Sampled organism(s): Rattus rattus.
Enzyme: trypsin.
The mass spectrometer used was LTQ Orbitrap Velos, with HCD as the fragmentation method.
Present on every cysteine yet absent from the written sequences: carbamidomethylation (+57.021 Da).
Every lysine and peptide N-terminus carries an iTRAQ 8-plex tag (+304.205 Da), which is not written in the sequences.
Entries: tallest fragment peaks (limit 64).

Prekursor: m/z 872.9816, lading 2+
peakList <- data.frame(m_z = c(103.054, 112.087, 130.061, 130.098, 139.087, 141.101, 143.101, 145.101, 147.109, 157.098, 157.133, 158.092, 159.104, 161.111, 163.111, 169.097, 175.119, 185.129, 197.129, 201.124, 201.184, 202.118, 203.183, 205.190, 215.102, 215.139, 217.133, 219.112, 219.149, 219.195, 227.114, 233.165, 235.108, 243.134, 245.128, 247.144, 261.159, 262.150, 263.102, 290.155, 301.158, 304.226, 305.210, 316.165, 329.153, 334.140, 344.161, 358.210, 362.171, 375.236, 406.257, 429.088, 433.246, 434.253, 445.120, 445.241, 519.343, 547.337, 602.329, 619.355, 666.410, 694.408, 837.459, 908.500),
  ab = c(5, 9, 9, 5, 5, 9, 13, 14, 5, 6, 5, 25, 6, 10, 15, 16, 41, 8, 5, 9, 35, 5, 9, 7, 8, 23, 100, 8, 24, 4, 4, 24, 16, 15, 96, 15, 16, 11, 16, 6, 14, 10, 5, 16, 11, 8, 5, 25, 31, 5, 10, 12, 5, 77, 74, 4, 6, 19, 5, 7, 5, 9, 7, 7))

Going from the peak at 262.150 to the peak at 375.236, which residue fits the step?
The distance between the peaks is 113.086, which fits the residue mass of leucine or isoleucine (L/I), 113.084.

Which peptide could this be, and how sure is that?
EIFVDFAPFLSR
Estimated confidence: very high

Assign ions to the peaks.
m/z 112.087: imm(R-NH3)
m/z 158.092: y1-NH3
m/z 175.119: y1
m/z 245.128: y2-NH3
m/z 262.150: y2
m/z 305.210: intact tag
m/z 316.165: int FAP
m/z 334.140: int DFA
m/z 358.210: y3-NH3
m/z 362.171: int FVD
m/z 375.236: y3
m/z 406.257: a1
m/z 434.253: b1
m/z 445.241: int PFLS
m/z 519.343: a2
m/z 547.337: b2
m/z 602.329: y5-NH3
m/z 619.355: y5
m/z 666.410: a3
m/z 694.408: b3
m/z 837.459: y7
m/z 908.500: b5

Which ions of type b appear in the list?
b1, b2, b3 and b5.

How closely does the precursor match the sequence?
-0.9 ppm, based on a calculated m/z of 872.9824.

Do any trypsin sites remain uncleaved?
No.